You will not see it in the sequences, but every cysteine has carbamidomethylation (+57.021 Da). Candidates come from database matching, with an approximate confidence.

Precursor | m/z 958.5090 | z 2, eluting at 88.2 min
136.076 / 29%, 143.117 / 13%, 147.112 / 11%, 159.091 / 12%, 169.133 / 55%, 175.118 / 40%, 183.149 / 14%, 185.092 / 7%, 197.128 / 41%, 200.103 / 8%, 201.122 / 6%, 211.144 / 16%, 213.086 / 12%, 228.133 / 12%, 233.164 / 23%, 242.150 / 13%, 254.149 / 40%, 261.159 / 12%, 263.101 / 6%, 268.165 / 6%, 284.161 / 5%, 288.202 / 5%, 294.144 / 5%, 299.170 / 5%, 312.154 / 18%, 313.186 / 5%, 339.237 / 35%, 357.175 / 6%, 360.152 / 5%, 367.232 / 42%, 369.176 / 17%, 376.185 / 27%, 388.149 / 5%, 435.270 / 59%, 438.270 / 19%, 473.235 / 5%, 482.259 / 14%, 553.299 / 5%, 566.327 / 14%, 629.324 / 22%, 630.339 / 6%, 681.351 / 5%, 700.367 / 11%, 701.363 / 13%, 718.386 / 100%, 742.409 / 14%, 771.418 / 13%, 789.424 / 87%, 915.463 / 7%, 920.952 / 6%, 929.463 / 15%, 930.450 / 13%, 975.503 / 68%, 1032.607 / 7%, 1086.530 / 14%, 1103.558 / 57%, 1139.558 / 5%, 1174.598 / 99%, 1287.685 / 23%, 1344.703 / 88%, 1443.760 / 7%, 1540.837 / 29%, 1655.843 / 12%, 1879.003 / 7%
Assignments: 175.118 (y1 +R) | 288.202 (y2 +L) | 435.270 (y3 +F) | 718.386 (y6 +PAD) | 789.424 (y7 +A) | 975.503 (y8 +W) | 1103.558 (y9 +Q) | 1174.598 (y10 +A) | 1287.685 (y11 +L) | 1344.703 (y12 +G) | 1443.760 (y13 +V) | 1540.837 (y14 +P) | 1655.843 (y15 +D) | 261.159 (b2 +IF) | 376.185 (b3 +D) | 473.235 (b4 +P) | 629.324 (b6 +VG) | 742.409 (b7 +L) | 700.367 (y6-H2O) | 701.363 (y6-NH3) | 771.418 (y7-H2O) | 1086.530 (y9-NH3) | 233.164 (a2) | 169.133 (internal-PV-CO) | 185.092 (internal-DP-CO) | 197.128 (internal-PV) | 200.103 (internal-AQ) | 213.086 (internal-DP) | 242.150 (internal-GLA) | 254.149 (internal-PVG) | 263.101 (internal-FD) | 312.154 (internal-DPV) | 313.186 (internal-LAQ) | 360.152 (internal-FDP) | 367.232 (internal-PVGL) | 369.176 (internal-DPVG) | 438.270 (internal-PVGLA) | 566.327 (internal-PVGLAQ) | 159.091 (imm. W)
Proposed peptides:
  IFDPVGLAQWAPADFLR (confidence 99%)
Calculated mass: 1914.9992 Da
Intensity explained: 82%
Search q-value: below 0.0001

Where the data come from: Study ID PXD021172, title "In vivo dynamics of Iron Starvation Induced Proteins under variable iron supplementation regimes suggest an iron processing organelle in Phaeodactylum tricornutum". Sample species: Phaeodactylum tricornutum. The sample: material: cells. The protease used was trypsin. Instrument of acquisition: Q Exactive Plus.